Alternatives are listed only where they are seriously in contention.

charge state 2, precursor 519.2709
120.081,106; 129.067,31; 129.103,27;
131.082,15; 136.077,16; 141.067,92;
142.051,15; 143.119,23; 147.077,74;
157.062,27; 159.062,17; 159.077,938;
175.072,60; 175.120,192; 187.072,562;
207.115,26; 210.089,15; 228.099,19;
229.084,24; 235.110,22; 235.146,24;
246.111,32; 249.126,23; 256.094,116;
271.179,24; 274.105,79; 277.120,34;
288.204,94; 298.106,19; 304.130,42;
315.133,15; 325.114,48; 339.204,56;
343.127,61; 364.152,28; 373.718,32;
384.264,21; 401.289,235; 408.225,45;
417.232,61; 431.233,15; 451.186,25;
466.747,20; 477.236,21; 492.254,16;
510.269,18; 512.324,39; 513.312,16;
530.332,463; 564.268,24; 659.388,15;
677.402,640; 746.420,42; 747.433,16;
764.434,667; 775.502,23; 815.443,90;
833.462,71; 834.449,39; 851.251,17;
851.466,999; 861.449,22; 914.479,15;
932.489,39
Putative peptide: DASSFELIR (almost certain)
Modified residues: none | Chemical formula: C45H72N12O16 | Theoretical neutral mass: 1036.5189 Da | Precursor error: +8.0 ppm | Intensity explained: 88% | Cleavages seen: 7 of 8 | Residues the ladder does not order: D1-A2
Assigned peaks: 175.12 y1, 288.20 y2, 401.29 y3, 530.33 y4, 677.40 y5, 339.20 y5^2, 764.43 y6, 851.47 y7, 187.07 b2, 274.11 b3, 271.18 y2-NH3, 384.26 y3-NH3, 512.32 y4-H2O, 659.39 y5-H2O, 746.42 y6-H2O, 373.72 y6-H2O^2, 833.46 y7-H2O, 417.23 y7-H2O^2, 256.09 b3-H2O, 343.13 b4-H2O, 159.08 a2, 246.11 a3, 510.27 p-H2O^2, 147.08 internal-SS-CO, 157.06 internal-SS-H2O, 175.07 internal-SS, 207.12 internal-SF-CO, 235.11 internal-SF, 249.13 internal-FE-CO, 277.12 internal-FE, 364.15 internal-SFE, 451.19 internal-SSFE, 477.24 internal-SFEL, 120.08 imm(F)

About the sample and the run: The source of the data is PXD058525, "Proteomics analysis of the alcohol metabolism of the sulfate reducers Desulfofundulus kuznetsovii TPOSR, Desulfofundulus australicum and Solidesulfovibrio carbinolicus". Recorded for this sample: material: cells; genotype: wild type; treatment: electron donor: methanol; dose: 20 mM; medium: sulfate basal medium with cobalt and vitamin B12; time: mid-exponential phase. Digestion: trypsin. MS2 spectra: HCD, acquired on Orbitrap Exploris 480.